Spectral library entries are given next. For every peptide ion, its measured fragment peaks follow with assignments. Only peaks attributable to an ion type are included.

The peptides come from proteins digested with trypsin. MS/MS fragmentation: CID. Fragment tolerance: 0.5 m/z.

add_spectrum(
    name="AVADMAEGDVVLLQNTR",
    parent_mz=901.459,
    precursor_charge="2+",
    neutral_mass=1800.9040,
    ions={390.2: (12.8, "y3"), 501.5: (10.9, "y4-NH3"), 518.3: (65.9, "y4"), 631.5: (84.3, "y5"), 632.4: (17.6, "y5 iso1"), 688.4: (15.3, "b7"), 727.7: (10.3, "y6-NH3 or b8-H2O"), 744.5: (100.0, "y6"), 826.6: (10.9, "y7-NH3"), 843.5: (68.4, "y7"), 844.6: (24.8, "y7 iso1"), 860.4: (12.0, "b9"), 892.7: (12.0, "p-H2O++"), 941.6: (17.7, "b10-H2O"), 959.6: (38.3, "b10"), 960.6: (21.3, "b10 iso1"), 1040.6: (12.4, "b11-H2O"), 1057.8: (17.2, "y9"), 1058.6: (45.1, "b11"), 1059.6: (33.1, "b11 iso1"), 1114.8: (42.6, "y10"), 1115.7: (24.8, "y10 iso1"), 1153.8: (9.3, "b12-H2O"), 1171.8: (56.9, "b12"), 1172.7: (22.8, "b12 iso1"), 1243.8: (30.0, "y11"), 1244.8: (22.9, "y11 iso1"), 1284.6: (33.8, "b13"), 1285.7: (27.3, "b13 iso1"), 1314.8: (20.2, "y12"), 1315.9: (9.7, "y12 iso1")}
)
Est. probability: 0.99

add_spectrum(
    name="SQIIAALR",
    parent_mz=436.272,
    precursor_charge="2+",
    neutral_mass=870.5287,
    ions={175.2: (5.0, "y1"), 198.1: (2.8, "b2-H2O"), 199.2: (4.9, "b2-NH3"), 216.2: (44.4, "b2"), 288.2: (4.5, "y2"), 329.2: (27.3, "b3"), 359.3: (10.0, "y3"), 427.1: (37.4, "p-H2O++"), 430.5: (26.6, "y4"), 513.3: (9.0, "b5"), 543.4: (62.5, "y5"), 544.6: (4.3, "y5 iso1"), 584.5: (3.2, "b6"), 656.5: (100.0, "y6"), 657.5: (13.1, "y6 iso1"), 697.4: (2.7, "b7")}
)
Est. probability: 0.99

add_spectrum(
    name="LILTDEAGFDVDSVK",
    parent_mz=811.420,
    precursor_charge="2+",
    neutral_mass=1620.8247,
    ions={333.3: (7.8, "y3"), 441.3: (8.1, "b4"), 448.3: (16.8, "y4"), 547.4: (10.5, "y5"), 556.4: (9.1, "b5"), 662.4: (24.1, "y6"), 685.5: (7.6, "b6"), 689.6: (26.9, "y13-H2O++"), 698.5: (54.2, "y13++"), 738.4: (17.9, "b7-H2O"), 756.5: (22.5, "b7"), 795.5: (6.6, "b8-H2O"), 796.5: (13.7, "b8-NH3"), 802.6: (10.2, "p-H2O++"), 866.5: (100.0, "y8"), 867.6: (10.7, "y8 iso1"), 937.5: (57.5, "y9"), 938.7: (8.1, "y9 iso1"), 942.5: (9.9, "b9-H2O"), 960.6: (9.7, "b9"), 1066.7: (30.4, "y10"), 1075.6: (6.3, "b10"), 1174.7: (13.4, "b11"), 1181.7: (33.9, "y11"), 1182.6: (6.5, "y11 iso1"), 1282.7: (47.7, "y12"), 1289.7: (8.6, "b12"), 1395.7: (37.7, "y13"), 1475.7: (6.7, "b14")}
)
Est. probability: 0.99

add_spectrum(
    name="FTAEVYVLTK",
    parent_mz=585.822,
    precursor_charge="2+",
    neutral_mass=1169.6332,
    ions={249.2: (10.5, "b2"), 302.2: (17.3, "b3-H2O"), 449.3: (10.0, "b4"), 460.4: (12.9, "y4"), 512.4: (10.0, "y9++"), 530.4: (16.8, "b5-H2O"), 576.7: (100.0, "p-H2O++"), 623.5: (33.3, "y5"), 705.5: (10.0, "y6-NH3"), 722.6: (32.6, "y6"), 851.5: (22.8, "y7"), 852.7: (13.2, "y7 iso1"), 922.7: (95.6, "y8")}
)
Est. probability: 0.99

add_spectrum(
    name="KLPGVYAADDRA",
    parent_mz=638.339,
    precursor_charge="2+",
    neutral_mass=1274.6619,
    ions={242.2: (3.8, "b2"), 246.4: (10.1, "y2"), 361.4: (28.5, "y3"), 362.2: (2.7, "y3 iso1"), 495.4: (3.2, "b5"), 518.1: (92.5, "y10++"), 547.3: (7.7, "y5"), 574.5: (45.9, "y11++"), 618.6: (7.9, "y6"), 629.2: (22.0, "p-H2O++"), 729.8: (3.3, "b7"), 781.4: (16.2, "y7"), 915.5: (27.2, "b9"), 916.6: (10.5, "b9 iso1"), 937.4: (5.8, "y9"), 1030.7: (5.6, "b10"), 1034.5: (100.0, "y10"), 1035.5: (34.6, "y10 iso1"), 1147.6: (19.2, "y11"), 1148.5: (2.6, "y11 iso1")}
)
Est. probability: 0.99